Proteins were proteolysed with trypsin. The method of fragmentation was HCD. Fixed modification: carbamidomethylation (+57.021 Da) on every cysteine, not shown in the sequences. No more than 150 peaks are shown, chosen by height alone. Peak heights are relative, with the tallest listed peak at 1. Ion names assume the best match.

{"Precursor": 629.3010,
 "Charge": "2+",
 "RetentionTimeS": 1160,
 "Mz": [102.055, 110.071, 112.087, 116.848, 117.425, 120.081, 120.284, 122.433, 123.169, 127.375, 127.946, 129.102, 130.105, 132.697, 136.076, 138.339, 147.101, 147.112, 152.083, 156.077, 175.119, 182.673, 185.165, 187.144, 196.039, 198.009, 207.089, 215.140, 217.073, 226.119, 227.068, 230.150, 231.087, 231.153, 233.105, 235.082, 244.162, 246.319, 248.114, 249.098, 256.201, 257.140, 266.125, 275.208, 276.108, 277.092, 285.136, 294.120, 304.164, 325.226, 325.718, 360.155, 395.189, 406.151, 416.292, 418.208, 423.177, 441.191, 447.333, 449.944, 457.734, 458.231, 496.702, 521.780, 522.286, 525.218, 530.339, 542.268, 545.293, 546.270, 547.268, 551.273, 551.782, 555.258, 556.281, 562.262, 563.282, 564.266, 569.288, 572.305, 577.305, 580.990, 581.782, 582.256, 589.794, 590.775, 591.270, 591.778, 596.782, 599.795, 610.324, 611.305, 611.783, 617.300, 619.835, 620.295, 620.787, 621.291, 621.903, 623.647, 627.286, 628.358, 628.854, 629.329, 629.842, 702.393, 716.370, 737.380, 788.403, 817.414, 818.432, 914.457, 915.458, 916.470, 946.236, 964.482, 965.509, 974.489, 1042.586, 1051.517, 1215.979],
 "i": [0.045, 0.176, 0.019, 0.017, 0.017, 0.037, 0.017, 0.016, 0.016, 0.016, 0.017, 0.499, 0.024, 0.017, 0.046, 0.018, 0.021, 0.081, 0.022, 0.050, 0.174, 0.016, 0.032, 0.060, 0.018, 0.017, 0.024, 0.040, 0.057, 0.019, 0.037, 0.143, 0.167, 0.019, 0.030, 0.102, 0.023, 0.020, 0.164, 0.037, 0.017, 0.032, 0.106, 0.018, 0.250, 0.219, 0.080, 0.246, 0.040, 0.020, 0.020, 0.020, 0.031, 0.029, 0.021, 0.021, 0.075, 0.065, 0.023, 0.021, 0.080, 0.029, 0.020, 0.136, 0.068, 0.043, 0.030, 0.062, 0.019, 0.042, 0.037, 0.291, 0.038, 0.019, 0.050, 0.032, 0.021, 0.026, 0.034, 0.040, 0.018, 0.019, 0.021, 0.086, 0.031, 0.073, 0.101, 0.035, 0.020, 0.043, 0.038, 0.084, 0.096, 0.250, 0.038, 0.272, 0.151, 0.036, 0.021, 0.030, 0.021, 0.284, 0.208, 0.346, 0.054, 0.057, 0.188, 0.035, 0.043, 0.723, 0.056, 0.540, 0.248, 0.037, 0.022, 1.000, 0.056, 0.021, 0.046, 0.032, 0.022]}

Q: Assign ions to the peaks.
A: y1 (175.12), y2 (304.16), y3 (418.21), y4 (546.27), y5 (617.30), y6 (716.37), y7 (817.41), y8 (964.48), y9²⁺ (551.27), b2 (294.12), b3 (441.19), y9-H2O²⁺ (542.27), b2-H2O (276.11), b2-NH3 (277.09), b3-H2O (423.18), b4-NH3 (525.22), a2 (266.13), precursor-H2O²⁺ (620.30), precursor-NH3²⁺ (620.79), int HF-CO (257.14), int HF (285.14), E immonium (102.06), H immonium (110.07), R-NH3 immonium (112.09), F immonium (120.08), precursor-NH3²⁺ isotope (621.29)

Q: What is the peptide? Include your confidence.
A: (ac)-NHFTVAQNER
Posterior probability: 0.99

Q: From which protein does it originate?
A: Sulfotransferase 1C2 (SULT1C2, O00338), residues 267 to 276.